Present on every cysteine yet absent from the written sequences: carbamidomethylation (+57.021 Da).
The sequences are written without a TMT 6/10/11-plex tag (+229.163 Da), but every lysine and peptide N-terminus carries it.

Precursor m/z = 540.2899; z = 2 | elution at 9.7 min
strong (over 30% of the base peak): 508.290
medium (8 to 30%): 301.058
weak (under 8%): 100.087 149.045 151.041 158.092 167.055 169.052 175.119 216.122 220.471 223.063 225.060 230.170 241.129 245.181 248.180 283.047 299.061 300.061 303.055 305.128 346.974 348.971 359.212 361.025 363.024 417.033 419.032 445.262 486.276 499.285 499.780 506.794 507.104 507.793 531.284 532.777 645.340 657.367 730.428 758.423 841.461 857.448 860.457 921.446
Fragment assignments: 158.09 [y1-NH3], 175.12 [y1], 230.17 [cleaved tag], 305.13 [y2-NH3], 359.21 [b1], 445.26 [a2], 508.29 [precursor-CH4SO^2], 531.28 [precursor-H2O^2], 645.34 [b4], 657.37 [y6-CH4SO], 730.43 [a5], 758.42 [b5], 841.46 [b6-CH4SO]
Suggested sequence: ENATIM[Oxidation]R, moderate, 75%; another sequence or form, very low, 25%
Precursor neutral mass: 1078.565 Da

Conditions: Origin (species): Oceanidesulfovibrio marinus. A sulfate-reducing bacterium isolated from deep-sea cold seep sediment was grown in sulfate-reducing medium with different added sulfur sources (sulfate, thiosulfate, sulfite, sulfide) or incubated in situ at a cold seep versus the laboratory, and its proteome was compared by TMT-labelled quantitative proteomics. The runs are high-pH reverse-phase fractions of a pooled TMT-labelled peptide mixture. The sample: run type: fraction series; strain: CS1; material: cells. The protein sample was treated with trypsin for digestion. Acquisition: HCD on Q Exactive Plus.